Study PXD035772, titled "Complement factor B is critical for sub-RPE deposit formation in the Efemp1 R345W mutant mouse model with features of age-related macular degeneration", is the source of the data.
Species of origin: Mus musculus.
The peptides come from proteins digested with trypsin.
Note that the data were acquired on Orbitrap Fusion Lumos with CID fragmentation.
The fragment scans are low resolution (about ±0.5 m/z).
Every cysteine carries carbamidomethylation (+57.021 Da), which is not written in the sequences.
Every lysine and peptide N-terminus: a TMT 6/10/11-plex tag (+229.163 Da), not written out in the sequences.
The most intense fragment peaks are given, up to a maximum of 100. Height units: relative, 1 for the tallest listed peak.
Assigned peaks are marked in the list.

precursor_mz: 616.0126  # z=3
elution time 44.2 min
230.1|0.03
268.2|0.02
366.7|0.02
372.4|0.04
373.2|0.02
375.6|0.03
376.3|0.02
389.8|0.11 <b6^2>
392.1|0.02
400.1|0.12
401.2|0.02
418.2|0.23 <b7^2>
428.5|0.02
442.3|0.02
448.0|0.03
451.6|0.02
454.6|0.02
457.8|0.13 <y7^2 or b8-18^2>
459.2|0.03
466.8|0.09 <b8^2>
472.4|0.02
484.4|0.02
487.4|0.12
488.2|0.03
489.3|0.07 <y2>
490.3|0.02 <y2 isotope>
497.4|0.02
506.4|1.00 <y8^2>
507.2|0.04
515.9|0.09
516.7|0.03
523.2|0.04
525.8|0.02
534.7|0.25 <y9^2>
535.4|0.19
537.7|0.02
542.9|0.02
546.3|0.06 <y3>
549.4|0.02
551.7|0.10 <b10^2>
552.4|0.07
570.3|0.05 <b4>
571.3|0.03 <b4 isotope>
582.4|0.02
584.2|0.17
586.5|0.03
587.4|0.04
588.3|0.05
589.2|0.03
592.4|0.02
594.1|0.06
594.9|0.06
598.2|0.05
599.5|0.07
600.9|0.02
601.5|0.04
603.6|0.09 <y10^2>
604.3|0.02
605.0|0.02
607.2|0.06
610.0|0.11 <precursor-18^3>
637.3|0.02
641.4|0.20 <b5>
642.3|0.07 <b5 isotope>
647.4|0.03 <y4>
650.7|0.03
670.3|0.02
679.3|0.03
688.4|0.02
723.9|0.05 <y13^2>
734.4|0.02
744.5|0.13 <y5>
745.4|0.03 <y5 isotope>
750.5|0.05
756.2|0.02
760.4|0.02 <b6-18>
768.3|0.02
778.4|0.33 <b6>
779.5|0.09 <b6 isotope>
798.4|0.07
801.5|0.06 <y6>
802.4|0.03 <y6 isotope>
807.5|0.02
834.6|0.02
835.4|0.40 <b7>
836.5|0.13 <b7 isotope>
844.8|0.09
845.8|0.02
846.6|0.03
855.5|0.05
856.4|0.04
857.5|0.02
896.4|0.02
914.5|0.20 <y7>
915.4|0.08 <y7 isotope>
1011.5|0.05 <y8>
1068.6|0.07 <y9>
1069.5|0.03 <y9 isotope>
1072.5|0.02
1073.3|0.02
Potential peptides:
* GLP(+15.99)GAHGPP(+15.99)GPTGP(+15.99)K [70%]
Observed mass: 1845.016 Da